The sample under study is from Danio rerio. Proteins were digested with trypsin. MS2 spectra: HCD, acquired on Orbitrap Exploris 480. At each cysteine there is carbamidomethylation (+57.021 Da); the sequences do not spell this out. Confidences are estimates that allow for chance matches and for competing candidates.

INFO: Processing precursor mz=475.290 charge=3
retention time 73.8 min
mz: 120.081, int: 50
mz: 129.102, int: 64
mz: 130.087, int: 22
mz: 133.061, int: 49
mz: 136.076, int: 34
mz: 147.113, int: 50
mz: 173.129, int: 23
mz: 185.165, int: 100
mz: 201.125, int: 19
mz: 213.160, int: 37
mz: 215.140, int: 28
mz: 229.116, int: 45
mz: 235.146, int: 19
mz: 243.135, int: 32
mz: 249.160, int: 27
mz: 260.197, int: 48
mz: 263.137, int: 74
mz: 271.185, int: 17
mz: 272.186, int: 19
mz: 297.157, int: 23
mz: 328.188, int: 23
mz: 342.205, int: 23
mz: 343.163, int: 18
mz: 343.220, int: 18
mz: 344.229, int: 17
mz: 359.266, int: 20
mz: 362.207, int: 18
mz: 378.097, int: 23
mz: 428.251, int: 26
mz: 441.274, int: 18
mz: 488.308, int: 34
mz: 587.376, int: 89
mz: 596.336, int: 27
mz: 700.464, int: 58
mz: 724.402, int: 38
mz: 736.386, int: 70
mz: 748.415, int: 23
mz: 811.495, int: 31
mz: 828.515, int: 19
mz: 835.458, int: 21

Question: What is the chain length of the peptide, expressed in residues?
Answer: 13 residues long.

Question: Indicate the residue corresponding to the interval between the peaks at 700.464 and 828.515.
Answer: Taking the difference yields 128.051, in agreement with glutamine (Q), residue mass 128.059.

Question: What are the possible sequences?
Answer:
- IKDAPAQIVEVLK - 99%

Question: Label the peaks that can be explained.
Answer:
129.102  y1-H2O
130.087  y1-NH3
147.113  y1
260.197  y2
297.157  internal PAQ
328.188  internal VEV
342.205  internal IVE
359.266  y3
428.251  b4
441.274  y8-H2O 2+
488.308  y4
587.376  y5
596.336  b6
700.464  y6
724.402  b7
811.495  y7-NH3
828.515  y7

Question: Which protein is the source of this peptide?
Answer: Vitellogenin 6 precursor (vtg6, A0A8M1NG90), residues 314 to 326.

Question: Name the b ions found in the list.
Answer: b4, b6 and b7.